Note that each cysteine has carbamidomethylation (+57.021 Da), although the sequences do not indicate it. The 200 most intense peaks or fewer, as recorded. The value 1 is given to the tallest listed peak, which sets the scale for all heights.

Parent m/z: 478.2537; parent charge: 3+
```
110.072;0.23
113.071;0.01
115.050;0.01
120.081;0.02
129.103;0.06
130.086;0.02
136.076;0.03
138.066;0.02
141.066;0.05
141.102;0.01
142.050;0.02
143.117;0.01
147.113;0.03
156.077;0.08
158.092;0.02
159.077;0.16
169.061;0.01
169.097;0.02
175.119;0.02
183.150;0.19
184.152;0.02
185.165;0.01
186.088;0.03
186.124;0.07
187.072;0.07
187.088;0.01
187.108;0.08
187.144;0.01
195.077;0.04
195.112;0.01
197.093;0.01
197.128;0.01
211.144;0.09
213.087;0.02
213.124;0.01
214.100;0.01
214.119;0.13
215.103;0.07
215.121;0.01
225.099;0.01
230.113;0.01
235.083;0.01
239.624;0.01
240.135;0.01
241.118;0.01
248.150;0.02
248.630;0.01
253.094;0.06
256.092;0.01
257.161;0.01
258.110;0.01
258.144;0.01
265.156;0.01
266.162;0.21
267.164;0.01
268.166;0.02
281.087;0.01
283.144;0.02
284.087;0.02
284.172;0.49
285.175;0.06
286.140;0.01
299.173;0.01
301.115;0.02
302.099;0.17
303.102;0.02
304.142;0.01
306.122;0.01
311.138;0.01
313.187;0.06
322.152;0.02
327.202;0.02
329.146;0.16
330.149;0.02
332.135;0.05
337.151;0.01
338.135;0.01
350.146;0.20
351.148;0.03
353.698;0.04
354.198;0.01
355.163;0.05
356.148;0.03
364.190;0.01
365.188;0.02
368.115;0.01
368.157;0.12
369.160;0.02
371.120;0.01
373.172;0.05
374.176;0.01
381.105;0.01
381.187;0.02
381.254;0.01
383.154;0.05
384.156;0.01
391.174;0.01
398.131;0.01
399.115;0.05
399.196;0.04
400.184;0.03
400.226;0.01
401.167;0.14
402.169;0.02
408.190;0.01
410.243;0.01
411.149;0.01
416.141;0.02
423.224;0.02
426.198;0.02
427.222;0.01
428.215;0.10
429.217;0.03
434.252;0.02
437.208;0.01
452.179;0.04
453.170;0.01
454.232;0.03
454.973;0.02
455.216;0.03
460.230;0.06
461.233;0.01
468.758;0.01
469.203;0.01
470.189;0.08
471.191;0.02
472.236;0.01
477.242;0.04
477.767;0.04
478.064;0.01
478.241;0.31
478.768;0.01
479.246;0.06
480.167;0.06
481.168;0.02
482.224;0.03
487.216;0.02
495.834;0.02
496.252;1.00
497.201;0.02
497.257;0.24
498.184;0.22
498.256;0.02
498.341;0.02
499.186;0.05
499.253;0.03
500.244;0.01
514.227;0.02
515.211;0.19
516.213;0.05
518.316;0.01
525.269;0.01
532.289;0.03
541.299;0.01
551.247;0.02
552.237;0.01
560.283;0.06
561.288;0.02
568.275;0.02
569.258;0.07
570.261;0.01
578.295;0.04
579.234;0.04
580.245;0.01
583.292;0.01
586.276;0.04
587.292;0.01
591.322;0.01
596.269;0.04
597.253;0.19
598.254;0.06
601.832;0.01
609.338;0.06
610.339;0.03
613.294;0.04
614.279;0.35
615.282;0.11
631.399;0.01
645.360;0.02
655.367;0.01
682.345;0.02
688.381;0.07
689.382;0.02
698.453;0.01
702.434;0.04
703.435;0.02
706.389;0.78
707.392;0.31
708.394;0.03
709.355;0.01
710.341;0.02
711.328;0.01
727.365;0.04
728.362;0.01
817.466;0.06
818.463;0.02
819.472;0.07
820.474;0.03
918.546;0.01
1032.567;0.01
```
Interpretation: N(deam)ADVNVLPIPDHK
Assignment confidence: 0.98
Lower-ranked matches: -
Chemical formula: C63H101N17O21
Monoisotopic mass: 1431.7358 Da
Error: +2.4 ppm
Protein match: N(6)-adenine-specific methyltransferase METTL4 (METTL4, Q8N3J2)
Residues: 395-407
Taxon: Homo sapiens
Residues the ladder does not order: N1-A2
Assigned peaks:
m/z 110.072: imm. H
m/z 129.103: y(1)-H2O+
m/z 130.086: y(1)-NH3+
m/z 147.113: y(1)+
m/z 159.077: a(2)+
m/z 169.061: b(2)-H2O+
m/z 183.150: internal-LP-CO
m/z 184.152: internal-LP-CO isotope
m/z 186.124: internal-VN-CO
m/z 187.072: b(2)+
m/z 187.108: internal-DV-CO
m/z 211.144: internal-LP
m/z 213.087: internal-PD
m/z 214.119: internal-VN
m/z 215.103: internal-DV
m/z 215.121: internal-VN isotope
m/z 225.099: internal-DH-CO
m/z 239.624: y(4)-H2O++
m/z 248.630: y(4)++
m/z 253.094: internal-DH
m/z 266.162: y(2)-H2O+
m/z 267.164: y(2)-H2O+ isotope
m/z 284.087: b(3)-H2O+
m/z 284.172: y(2)+
m/z 285.175: y(2)+ isotope
m/z 286.140: internal-ADV
m/z 302.099: b(3)+
m/z 303.102: b(3)+ isotope
m/z 313.187: internal-VNV
m/z 327.202: internal-NVL
m/z 329.146: internal-DVN
m/z 330.149: internal-DVN isotope
m/z 350.146: internal-PDH
m/z 351.148: internal-PDH isotope
m/z 353.698: y(6)++
m/z 354.198: y(6)++ isotope
m/z 373.172: a(4)+
m/z 374.176: a(4)+ isotope
m/z 381.187: y(3)-H2O+
m/z 383.154: b(4)-H2O+
m/z 384.156: b(4)-H2O+ isotope
m/z 399.196: y(3)+
m/z 400.184: internal-ADVN
m/z 401.167: b(4)+
m/z 402.169: b(4)+ isotope
m/z 410.243: y(7)++
m/z 423.224: internal-PIPD
m/z 428.215: internal-DVNV
m/z 429.217: internal-DVNV isotope
m/z 478.241: y(4)-H2O+
m/z 479.246: y(4)-H2O+ isotope
m/z 487.216: a(5)+
m/z 496.252: y(4)+
m/z 497.201: b(5)-H2O+
m/z 497.257: y(4)+ isotope
m/z 498.184: b(5)-NH3+
m/z 498.256: y(4)+ 2nd isotope
m/z 499.186: b(5)-NH3+ isotope
m/z 515.211: b(5)+
m/z 516.213: b(5)+ isotope
m/z 560.283: internal-PIPDH
m/z 561.288: internal-PIPDH isotope
m/z 591.322: y(5)-H2O+
m/z 596.269: b(6)-H2O+
m/z 597.253: b(6)-NH3+
m/z 598.254: b(6)-NH3+ isotope
m/z 609.338: y(5)+
m/z 610.339: y(5)+ isotope
m/z 614.279: b(6)+
m/z 615.282: b(6)+ isotope
m/z 688.381: y(6)-H2O+
m/z 689.382: y(6)-H2O+ isotope
m/z 706.389: y(6)+
m/z 707.392: y(6)+ isotope
m/z 708.394: y(6)+ 2nd isotope
m/z 709.355: b(7)-H2O+
m/z 710.341: b(7)-NH3+
m/z 727.365: b(7)+
m/z 819.472: y(7)+
m/z 820.474: y(7)+ isotope
m/z 918.546: y(8)+

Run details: The sample was obtained from Homo sapiens. The proteins had been digested by trypsin. The fragmentation method was HCD.